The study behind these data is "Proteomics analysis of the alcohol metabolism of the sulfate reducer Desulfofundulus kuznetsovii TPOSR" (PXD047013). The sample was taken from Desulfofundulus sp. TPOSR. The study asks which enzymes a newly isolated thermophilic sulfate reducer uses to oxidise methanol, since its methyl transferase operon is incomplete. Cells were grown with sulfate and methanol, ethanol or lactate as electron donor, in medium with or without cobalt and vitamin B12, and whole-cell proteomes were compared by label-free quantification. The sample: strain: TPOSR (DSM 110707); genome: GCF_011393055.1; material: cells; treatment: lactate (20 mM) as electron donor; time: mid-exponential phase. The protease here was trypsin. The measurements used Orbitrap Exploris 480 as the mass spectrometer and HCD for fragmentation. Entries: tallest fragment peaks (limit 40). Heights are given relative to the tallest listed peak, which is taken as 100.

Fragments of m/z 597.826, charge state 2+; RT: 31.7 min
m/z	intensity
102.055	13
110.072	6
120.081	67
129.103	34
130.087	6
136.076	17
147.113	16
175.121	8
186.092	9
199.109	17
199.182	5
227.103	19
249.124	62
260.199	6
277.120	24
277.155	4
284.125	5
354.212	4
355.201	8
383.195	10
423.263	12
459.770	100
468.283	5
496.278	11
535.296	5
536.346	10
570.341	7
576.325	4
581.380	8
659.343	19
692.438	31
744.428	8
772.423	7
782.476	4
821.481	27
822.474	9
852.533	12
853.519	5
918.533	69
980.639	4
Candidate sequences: {"FEPEGVLYLK": "almost certain"}
Modifications: none | Backbone bonds with an ion: 7 of 9 | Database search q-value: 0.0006 | Observed mass: 1193.637 Da | Order not fixed by the main ion series: F1-E2, G5-V6
Annotated peaks: y8++ (459.770); y8 (918.533); immonium F (120.081); a2 (249.124); y1-H2O (129.103); y6 (692.438); y7 (821.481); b2 (277.120); internal EP (227.103); internal PEGVLY (659.343); internal EP-CO (199.109); immonium Y (136.076); y1 (147.113); immonium E (102.055); y3 (423.263); internal PEGVL (496.278); internal PEGV (383.195); y4 (536.346); y1-NH3 (130.087); y2 (260.199); internal PEG (284.125); internal LY (277.155)